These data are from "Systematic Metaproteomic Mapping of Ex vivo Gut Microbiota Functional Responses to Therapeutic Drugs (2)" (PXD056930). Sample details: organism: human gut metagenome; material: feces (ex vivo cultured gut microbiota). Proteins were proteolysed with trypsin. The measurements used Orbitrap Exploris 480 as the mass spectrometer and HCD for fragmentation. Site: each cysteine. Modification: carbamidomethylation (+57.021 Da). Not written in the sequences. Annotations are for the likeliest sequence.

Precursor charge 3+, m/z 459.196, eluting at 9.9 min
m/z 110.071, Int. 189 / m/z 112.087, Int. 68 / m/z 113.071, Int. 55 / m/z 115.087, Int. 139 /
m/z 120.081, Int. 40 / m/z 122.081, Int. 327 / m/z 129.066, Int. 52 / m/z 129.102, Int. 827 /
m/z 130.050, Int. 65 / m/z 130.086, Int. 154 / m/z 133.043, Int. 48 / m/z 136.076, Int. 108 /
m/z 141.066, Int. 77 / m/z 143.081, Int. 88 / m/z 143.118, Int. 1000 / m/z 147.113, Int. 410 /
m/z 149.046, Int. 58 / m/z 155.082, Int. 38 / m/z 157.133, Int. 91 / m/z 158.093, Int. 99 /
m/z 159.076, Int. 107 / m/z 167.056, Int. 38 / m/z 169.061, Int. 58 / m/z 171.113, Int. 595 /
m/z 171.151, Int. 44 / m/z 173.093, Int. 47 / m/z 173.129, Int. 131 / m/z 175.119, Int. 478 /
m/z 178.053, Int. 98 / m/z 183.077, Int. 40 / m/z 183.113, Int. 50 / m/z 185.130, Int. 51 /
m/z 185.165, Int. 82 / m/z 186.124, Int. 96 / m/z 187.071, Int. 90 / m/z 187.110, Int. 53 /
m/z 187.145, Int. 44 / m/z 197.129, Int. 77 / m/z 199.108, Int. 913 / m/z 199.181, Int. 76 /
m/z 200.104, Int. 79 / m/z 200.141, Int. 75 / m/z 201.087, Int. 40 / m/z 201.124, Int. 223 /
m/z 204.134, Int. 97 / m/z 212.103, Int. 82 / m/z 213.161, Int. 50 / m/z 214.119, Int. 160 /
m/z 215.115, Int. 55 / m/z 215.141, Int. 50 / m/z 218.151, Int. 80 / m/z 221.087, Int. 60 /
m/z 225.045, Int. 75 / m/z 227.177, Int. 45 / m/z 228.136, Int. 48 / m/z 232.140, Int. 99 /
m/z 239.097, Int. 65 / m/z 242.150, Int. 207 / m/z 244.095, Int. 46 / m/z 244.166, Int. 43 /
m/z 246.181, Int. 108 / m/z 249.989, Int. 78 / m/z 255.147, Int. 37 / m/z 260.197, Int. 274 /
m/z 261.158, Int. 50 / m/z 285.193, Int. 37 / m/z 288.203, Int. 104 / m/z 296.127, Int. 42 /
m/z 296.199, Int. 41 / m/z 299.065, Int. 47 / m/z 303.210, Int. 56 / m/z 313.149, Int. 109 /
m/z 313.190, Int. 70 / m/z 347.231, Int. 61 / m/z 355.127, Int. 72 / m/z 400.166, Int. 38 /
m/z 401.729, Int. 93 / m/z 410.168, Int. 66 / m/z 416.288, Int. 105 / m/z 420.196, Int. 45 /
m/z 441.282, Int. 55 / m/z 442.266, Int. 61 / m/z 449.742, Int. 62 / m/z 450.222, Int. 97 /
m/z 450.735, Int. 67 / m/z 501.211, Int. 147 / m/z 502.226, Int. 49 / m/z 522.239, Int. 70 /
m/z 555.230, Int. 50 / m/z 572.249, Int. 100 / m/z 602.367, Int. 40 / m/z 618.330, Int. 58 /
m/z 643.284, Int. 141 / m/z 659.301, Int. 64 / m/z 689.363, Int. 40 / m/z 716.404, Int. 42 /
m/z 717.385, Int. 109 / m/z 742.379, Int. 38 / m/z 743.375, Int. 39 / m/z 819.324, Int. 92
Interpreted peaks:
110.071,immonium H
129.102,y1-H2O
130.086,y1-NH3
133.043,immonium C(cam)
147.113,y1
159.076,a2
169.061,b2-H2O
186.124,y2-H2O
187.071,b2
187.110,y2-NH3
204.134,y2
355.127,b4-H2O
410.168,y7^2+
502.226,y9^2+
522.239,y5
659.301,y6
819.324,y7
Rank 1: EGADAICHGCTGK
Confidence: 90%
Modifications: only the fixed ones
Theoretical neutral mass: 1374.5656 Da
Backbone bonds with an ion: 7 of 12
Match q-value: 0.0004
Neutral mass: 1374.566 Da
Residues whose order the peaks leave open: E1-G2, A3-D4, A5-I6, G9-T11